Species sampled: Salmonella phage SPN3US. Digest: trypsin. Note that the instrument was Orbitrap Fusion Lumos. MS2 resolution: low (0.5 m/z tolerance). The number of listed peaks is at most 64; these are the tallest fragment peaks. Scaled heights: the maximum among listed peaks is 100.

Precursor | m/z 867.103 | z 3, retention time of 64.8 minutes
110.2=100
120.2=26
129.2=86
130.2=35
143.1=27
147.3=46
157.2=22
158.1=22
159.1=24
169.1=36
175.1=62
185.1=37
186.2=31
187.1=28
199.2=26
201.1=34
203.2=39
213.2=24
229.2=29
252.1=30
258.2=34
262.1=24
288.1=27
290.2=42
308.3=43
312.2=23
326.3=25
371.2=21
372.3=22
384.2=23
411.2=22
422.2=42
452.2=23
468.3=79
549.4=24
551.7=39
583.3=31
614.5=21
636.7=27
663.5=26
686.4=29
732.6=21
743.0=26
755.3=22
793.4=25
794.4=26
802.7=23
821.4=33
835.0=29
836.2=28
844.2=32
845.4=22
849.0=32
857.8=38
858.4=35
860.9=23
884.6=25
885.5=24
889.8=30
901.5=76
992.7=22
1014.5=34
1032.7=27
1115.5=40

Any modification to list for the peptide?
Yes, the peptide carries carbamidomethylation on C12.

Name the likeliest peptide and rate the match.
GIHNLSQAPHGC[Carbamidomethyl]VLTIGNFDGVHR
ID confidence: 99%

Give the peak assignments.
Imm-H at 110.2 | Imm-F at 120.2 | a2 at 143.1 | y1 at 175.1 | b3 at 308.3 | y2 at 312.2 | y3 at 411.2 | b4 at 422.2 | y4 at 468.3 | y5 at 583.3 | b12^2 at 636.7 | b13^2 at 686.4 | b14^2 at 743.0 | b15^2 at 793.4 | b8 at 821.4 | y16^2 at 889.8 | y8 at 901.5 | y9 at 1014.5 | y10 at 1115.5